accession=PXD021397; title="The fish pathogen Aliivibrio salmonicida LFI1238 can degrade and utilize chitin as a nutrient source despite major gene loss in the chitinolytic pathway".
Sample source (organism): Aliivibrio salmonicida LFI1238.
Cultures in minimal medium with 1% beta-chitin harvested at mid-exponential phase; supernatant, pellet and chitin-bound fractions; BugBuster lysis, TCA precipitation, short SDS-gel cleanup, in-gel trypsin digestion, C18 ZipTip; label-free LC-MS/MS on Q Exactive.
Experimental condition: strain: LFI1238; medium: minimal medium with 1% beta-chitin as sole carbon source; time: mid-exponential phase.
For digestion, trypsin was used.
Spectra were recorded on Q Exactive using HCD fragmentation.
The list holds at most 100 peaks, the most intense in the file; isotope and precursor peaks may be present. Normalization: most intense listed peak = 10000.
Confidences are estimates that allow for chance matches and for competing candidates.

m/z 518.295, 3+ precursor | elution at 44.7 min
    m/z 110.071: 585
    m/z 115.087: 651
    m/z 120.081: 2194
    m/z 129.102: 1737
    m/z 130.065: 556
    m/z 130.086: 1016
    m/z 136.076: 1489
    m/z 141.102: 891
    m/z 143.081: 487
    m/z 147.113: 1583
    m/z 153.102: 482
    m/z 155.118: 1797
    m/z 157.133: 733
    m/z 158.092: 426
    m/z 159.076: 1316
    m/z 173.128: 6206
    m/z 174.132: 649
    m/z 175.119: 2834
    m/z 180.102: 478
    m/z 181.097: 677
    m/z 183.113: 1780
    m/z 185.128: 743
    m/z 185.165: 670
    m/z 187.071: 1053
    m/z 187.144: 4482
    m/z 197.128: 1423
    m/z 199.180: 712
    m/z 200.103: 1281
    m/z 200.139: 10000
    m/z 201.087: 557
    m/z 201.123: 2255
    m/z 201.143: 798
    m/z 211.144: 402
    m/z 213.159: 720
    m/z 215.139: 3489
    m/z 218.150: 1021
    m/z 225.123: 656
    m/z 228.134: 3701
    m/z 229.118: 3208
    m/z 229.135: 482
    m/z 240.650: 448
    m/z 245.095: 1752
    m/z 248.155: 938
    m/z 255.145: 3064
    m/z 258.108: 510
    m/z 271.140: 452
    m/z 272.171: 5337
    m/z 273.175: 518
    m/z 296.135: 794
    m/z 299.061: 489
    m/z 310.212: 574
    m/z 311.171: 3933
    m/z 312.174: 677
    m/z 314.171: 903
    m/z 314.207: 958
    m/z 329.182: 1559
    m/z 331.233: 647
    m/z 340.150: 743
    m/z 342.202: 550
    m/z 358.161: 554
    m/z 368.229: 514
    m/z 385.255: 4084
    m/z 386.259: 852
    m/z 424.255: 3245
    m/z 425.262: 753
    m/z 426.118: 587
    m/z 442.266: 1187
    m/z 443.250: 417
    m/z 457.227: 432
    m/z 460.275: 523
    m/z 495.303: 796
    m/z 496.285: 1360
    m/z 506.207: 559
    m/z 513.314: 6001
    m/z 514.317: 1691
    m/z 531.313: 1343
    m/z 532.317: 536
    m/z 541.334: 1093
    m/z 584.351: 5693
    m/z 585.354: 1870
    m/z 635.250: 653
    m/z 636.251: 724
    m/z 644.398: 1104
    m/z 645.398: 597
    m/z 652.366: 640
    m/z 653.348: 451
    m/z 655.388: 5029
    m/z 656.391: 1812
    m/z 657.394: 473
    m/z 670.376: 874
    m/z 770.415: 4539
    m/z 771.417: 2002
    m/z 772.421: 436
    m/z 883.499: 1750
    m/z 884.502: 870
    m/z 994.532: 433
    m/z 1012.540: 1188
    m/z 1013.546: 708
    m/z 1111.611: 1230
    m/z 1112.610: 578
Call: NITIVELDAAQLPR - 99%
PTMs: none | Chemical formula: C68H117N19O22 | Theoretical neutral mass: 1551.8621 Da | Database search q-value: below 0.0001 | Measured neutral mass: 1551.863 Da | Residues the ladder does not order: N1-I2
Ions assigned: 115.087 = int. AA-CO, 143.081 = int. AA, 158.092 = y1-NH3, 159.076 = int. DA-CO, 175.119 = y1, 185.165 = int. IV-CO, 187.071 = int. DA, 187.144 = int. IT-CO, 197.128 = int. IT-H2O, 200.103 = int. AQ, 200.139 = a2, 201.143 = a2 isotope, 211.144 = int. LP, 213.159 = int. IV, 215.139 = int. IT, 228.134 = b2, 229.118 = int. VE, 229.135 = b2 isotope, 255.145 = y2-NH3, 258.108 = int. DAA, 271.140 = int. AAQ, 272.171 = y2, 273.175 = y2 isotope, 311.171 = b3-H2O, 312.174 = b3-H2O isotope, 314.207 = int. TIV, 329.182 = b3, 340.150 = int. ELD-H2O, 342.202 = int. IVE, 358.161 = int. ELD, 368.229 = y3-NH3, 385.255 = y3, 386.259 = y3 isotope, 424.255 = b4-H2O, 425.262 = b4-H2O isotope, 442.266 = b4, 443.250 = int. TIVE, 457.227 = int. VELD, 495.303 = y4-H2O, 496.285 = y4-NH3, 513.314 = y4, 514.317 = y4 isotope, 541.334 = b5, 584.351 = y5, 585.354 = y5 isotope, 652.366 = b6-H2O, 653.348 = b6-NH3, 655.388 = y6, 656.391 = y6 isotope, 657.394 = y6 2nd isotope, 670.376 = b6, 770.415 = y7, 771.417 = y7 isotope, 772.421 = y7 2nd isotope, 883.499 = y8, 884.502 = y8 isotope, 994.532 = y9-H2O, 1012.540 = y9, 1013.546 = y9 isotope, 1111.611 = y10, 1112.610 = y10 isotope
Another precursor seems to contribute: TVPM[Oxidation]FNEALAELAK, 3+, precursor 517.27. Ions: 147.113 = y1, 201.123 = b2, 218.150 = y2, 331.233 = y3, 460.275 = y4, 531.313 = y5, 644.398 = y6